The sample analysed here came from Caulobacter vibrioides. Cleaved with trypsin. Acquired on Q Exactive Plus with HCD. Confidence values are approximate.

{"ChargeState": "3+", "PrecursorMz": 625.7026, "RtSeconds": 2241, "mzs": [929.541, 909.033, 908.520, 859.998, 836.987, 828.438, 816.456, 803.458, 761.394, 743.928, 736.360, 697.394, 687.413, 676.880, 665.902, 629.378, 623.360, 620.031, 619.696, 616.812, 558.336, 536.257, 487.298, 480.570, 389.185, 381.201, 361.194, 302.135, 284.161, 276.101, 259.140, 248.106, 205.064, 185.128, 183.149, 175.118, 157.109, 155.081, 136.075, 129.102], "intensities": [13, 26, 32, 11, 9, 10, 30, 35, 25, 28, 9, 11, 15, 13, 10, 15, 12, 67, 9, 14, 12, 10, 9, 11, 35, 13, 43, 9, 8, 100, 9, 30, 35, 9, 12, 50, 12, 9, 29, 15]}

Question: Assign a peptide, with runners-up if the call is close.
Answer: RLPRPPSAAIEGLQITR - very strong

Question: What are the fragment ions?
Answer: 157.109 [y1-H2O] | 175.118 [y1] | 259.140 [y2-NH3] | 619.696 [precursor-H2O^3+] | 620.031 [precursor-NH3^3+] | 623.360 [b12^2+] | 676.880 [y13^2+] | 687.413 [y6] | 743.928 [b14^2+] | 803.458 [y15^2+] | 816.456 [y7] | 859.998 [y16^2+] | 929.541 [y8]

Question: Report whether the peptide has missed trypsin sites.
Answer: 1, C-terminal to R1.

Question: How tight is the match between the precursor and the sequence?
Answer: The calculated m/z is 625.7023, so the error is +0.5 ppm.